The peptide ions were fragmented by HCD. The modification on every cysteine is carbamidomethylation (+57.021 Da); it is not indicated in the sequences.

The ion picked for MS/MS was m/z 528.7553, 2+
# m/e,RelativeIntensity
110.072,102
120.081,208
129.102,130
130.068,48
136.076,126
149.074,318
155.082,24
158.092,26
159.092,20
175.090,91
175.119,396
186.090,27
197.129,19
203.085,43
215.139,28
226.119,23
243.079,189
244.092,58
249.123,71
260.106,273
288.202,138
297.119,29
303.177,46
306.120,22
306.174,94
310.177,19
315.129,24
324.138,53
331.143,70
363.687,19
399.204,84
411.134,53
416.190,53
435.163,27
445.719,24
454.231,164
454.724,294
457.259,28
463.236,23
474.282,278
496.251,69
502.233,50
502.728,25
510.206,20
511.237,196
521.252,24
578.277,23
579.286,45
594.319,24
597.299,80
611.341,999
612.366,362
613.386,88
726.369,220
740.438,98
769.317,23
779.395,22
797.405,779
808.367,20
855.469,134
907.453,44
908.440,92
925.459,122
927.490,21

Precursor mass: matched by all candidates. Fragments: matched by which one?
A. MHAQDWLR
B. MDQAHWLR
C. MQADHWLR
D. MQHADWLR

Option: C; peptide: MQADHWLR.

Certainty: very high
Matched peaks: 110.072 imm(H), 158.092 y1-NH3, 159.092 imm(W), 175.119 y1, 243.079 b2-NH3, 260.106 b2, 288.202 y2, 306.174 y4^2+, 315.129 int. QAD, 331.143 b3, 363.687 y5^2+, 399.204 y6^2+, 454.231 y7-H2O^2+, 454.724 y7-NH3^2+, 457.259 y3-NH3, 463.236 y7^2+, 474.282 y3, 510.206 int. ADHW, 594.319 y4-NH3, 611.341 y4, 726.369 y5, 779.395 y6-H2O, 797.405 y6, 907.453 y7-H2O, 908.440 y7-NH3, 925.459 y7